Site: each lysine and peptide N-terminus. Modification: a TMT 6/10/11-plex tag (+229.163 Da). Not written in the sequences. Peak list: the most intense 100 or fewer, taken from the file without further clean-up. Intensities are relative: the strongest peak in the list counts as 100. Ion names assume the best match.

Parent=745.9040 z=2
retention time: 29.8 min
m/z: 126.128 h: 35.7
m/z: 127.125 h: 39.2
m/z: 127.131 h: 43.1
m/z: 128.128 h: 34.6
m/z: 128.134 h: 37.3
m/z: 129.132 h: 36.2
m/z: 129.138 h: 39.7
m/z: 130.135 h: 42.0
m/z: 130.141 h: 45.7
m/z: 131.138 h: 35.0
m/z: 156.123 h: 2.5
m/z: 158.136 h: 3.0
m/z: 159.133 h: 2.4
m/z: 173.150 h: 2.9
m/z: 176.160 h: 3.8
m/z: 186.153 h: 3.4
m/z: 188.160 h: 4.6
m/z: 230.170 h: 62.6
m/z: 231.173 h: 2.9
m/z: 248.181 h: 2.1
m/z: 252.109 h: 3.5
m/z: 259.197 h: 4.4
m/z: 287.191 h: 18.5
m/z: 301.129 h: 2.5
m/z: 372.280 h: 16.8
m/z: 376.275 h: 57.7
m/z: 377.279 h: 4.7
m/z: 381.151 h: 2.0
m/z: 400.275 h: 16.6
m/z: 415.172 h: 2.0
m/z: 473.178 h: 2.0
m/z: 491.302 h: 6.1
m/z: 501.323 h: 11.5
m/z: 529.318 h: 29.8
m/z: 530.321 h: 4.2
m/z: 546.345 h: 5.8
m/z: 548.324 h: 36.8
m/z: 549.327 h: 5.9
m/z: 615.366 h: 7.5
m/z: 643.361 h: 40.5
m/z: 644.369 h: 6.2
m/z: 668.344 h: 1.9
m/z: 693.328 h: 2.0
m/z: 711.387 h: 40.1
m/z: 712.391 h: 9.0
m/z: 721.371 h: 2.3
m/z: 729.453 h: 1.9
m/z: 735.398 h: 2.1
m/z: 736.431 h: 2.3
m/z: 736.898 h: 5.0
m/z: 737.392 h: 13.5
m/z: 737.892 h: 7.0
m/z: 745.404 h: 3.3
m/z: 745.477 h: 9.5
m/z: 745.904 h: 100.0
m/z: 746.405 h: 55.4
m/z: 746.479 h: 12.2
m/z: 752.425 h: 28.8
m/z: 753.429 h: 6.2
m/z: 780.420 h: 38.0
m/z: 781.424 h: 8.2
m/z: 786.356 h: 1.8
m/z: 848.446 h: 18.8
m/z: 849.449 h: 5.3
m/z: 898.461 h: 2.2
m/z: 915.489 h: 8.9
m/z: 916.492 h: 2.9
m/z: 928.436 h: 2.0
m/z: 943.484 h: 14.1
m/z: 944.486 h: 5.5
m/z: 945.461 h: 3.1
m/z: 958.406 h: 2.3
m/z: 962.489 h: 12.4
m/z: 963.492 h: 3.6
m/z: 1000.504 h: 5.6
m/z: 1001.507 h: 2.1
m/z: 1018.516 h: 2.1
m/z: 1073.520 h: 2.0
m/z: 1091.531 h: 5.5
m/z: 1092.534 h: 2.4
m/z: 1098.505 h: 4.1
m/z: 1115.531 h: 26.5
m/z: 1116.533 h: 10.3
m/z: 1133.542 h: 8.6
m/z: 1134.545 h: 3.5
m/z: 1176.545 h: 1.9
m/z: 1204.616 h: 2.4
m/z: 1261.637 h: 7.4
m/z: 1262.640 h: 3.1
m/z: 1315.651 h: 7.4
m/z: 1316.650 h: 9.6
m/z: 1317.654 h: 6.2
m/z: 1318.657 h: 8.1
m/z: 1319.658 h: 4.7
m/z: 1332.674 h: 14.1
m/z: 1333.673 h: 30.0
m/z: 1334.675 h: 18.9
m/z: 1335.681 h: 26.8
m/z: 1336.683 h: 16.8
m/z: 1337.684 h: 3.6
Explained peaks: reporter (126.128); reporter (127.125); reporter (127.131); reporter (128.128); reporter (128.134); reporter (129.132); reporter (129.138); reporter (130.135); reporter (130.141); reporter (131.138); whole tag (230.170); whole tag 13C (231.173); int NH (252.109); a1 (259.197); b1 (287.191); int HY (301.129); a2 (372.280); y1 (376.275); y1 13C (377.279); int ENH (381.151); b2 (400.275); int NHY (415.172); int HYGD (473.178); y2 (491.302); a3 (501.323); b3 (529.318); b3 13C (530.321); y3 (548.324); y3 13C (549.327); a4 (615.366); b4 (643.361); b4 13C (644.369); y4 (711.387); y4 13C (712.391); parent-H2O^2 (736.898); parent-NH3^2 (737.392); parent-NH3^2 13C (737.892); parent^2 (745.904); parent^2 13C (746.405); a5 (752.425); a5 13C (753.429); b5 (780.420); b5 13C (781.424); y5 (848.446); y5 13C (849.449); a6 (915.489); a6 13C (916.492); b6 (943.484); b6 13C (944.486); y6-NH3 (945.461); y6 (962.489); y6 13C (963.492); b7 (1000.504); b7 13C (1001.507); y7-H2O (1073.520); y7 (1091.531); y7 13C (1092.534); b8-NH3 (1098.505); b8 (1115.531); b8 13C (1116.533); y8 (1204.616)
Rank 1: GLENHYGDK - confident, 99%
Formula: C60[13C]8H105N15[15N]2O20 | Error: +0.2 ppm | Backbone bonds with an ion: 8 of 8 | Protein's organism: Drosophila melanogaster | Observed mass: 1489.793 Da

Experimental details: Species sampled: Drosophila melanogaster. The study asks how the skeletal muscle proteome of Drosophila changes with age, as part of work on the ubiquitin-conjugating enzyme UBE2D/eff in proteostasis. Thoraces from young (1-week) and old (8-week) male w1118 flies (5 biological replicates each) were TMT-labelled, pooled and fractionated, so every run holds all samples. Sample conditions: run type: fraction series; strain: w1118; material: thorax (skeletal muscle), male; mixed conditions: age 1 week and 8 weeks; fraction: 11. For digestion, trypsin was used. The instrument in this experiment was Orbitrap Fusion; ions were fragmented by HCD.